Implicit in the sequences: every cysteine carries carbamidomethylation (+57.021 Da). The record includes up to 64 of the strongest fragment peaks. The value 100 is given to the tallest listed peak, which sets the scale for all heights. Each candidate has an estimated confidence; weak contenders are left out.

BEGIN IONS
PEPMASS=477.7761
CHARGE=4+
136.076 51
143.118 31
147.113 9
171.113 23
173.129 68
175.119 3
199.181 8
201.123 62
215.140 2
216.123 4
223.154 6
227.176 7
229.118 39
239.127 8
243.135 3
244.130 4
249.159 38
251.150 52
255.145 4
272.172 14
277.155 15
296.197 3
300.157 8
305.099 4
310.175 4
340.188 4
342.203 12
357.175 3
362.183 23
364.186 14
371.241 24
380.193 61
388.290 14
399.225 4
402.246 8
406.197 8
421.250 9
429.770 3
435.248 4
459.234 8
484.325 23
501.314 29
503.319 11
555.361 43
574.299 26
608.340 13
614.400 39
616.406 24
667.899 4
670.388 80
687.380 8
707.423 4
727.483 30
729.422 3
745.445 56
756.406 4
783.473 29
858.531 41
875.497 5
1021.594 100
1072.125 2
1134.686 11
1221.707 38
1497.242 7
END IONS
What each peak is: [(147.113, "y1 +K"), (388.290, "y3 +KL"), (503.319, "y4 +D"), (616.406, "y5 +L"), (745.445, "y6 +E"), (858.531, "y7 +L"), (429.770, "y7^2"), (1021.594, "y8 +Y"), (1134.686, "y9 +I"), (1221.707, "y10 +S"), (667.899, "y11^2 +L"), (251.150, "b2 +HL"), (380.193, "b3 +E"), (239.127, "b4^2 +P"), (574.299, "b5 +P"), (687.380, "b6 +L"), (707.423, "y12-H2O^2"), (362.183, "b3-H2O"), (459.234, "b4-H2O"), (756.406, "b7-H2O"), (435.248, "b8-H2O^2"), (223.154, "a2"), (173.129, "LS-CO internal"), (201.123, "LS internal"), (215.140, "LE-CO internal"), (229.118, "LD internal"), (243.135, "LE internal"), (244.130, "DK internal"), (249.159, "IY-CO internal"), (277.155, "IY internal"), (340.188, "LEP internal"), (364.186, "SIY internal"), (406.197, "YLE internal"), (136.076, "imm(Y)")]
ID: HLEPPLSIYLELDKLK [high]
Chemical formula: C90H146N20O25
Mass error: -0.8 ppm
Matched intensity: 63%
Backbone bonds with an ion: 13 of 15
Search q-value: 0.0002
Observed mass: 1907.075 Da

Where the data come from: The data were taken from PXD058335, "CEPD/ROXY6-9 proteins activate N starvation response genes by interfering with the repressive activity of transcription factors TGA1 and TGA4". The sample was prepared from Arabidopsis thaliana. Experimental condition: strain: Col-0; material: root; treatment: biotin 150 µM, 1 h; extract: streptavidin pull-down of biotinylated proteins. Enzyme used for proteolysis: trypsin. Acquisition was done on Q Exactive HF. Charge deconvolution was applied to those fragments whose charge was readable.